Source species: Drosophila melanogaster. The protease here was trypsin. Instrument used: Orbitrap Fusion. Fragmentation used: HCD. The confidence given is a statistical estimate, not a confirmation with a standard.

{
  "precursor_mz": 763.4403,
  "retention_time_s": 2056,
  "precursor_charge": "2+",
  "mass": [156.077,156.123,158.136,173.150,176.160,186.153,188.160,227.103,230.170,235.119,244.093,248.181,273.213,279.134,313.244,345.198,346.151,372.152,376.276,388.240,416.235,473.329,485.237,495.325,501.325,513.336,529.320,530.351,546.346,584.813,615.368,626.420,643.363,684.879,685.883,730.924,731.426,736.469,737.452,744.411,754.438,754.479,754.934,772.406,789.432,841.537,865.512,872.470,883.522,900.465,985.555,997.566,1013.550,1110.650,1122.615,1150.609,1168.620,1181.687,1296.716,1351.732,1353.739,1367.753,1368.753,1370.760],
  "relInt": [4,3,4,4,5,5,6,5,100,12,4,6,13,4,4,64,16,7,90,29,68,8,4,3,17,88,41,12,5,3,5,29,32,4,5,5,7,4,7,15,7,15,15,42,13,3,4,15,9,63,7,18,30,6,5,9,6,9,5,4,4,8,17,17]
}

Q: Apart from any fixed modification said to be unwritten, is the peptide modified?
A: Yes, it has a TMT 6/10/11-plex tag on the N-terminus and a TMT 6/10/11-plex tag on K9.

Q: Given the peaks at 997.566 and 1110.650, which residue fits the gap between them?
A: The residue matching the gap of 113.084 is leucine or isoleucine (L/I), residue mass 113.084.

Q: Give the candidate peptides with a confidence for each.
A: [TMT6plex]-DAINEQLHK[TMT6plex]
How sure: 99%

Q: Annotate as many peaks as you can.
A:
230.170  cleaved tag
244.093  internal-NE
345.198  b1
372.152  internal-NEQ
376.276  y1
388.240  a2
416.235  b2
485.237  internal-INEQ
495.325  y2-H2O
501.325  a3
513.336  y2
529.320  b3
615.368  a4
626.420  y3
643.363  b4
736.469  y4-H2O
737.452  y4-NH3
744.411  a5
754.438  prec-H2O(2+)
754.479  y4
754.934  prec-NH3(2+)
772.406  b5
865.512  y5-H2O
872.470  a6
883.522  y5
900.465  b6
985.555  a7
997.566  y6
1013.550  b7
1110.650  y7
1122.615  a8
1150.609  b8
1181.687  y8

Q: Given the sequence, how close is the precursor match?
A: With a calculated m/z of 763.4406, the error comes to -0.4 ppm.

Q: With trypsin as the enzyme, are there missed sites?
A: Zero missed sites.

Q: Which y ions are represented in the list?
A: y1, y2, y3, y4, y5, y6, y7 and y8.

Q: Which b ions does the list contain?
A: b1, b2, b3, b4, b5, b6, b7 and b8.